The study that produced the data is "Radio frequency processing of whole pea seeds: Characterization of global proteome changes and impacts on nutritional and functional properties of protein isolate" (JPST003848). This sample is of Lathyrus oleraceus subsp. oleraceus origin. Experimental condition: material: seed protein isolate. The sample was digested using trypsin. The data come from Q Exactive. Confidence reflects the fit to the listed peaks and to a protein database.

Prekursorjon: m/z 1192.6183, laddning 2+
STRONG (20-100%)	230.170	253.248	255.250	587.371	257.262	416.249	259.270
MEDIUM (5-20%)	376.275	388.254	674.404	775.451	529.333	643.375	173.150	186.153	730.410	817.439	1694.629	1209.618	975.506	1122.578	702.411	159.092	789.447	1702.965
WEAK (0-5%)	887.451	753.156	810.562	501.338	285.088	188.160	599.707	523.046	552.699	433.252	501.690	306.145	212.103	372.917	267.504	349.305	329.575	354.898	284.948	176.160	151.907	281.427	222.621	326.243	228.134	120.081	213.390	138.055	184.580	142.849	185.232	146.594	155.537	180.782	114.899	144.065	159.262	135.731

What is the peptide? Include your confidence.
[TMT6plex]-WLNSSSAFSVWDTSPNK[TMT6plex], 0.99

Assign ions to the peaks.
230.170 cleaved tag
587.371 y3
416.249 b1
376.275 y1
388.254 a1
674.404 y4
775.451 y5
529.333 b2
643.375 b3
730.410 b4
817.439 b5
1209.618 b9
975.506 b7
1122.578 b8
702.411 a4
159.092 immonium W
789.447 a5
887.451 b6-NH3
501.338 a2
306.145 int(SAF)
120.081 immonium F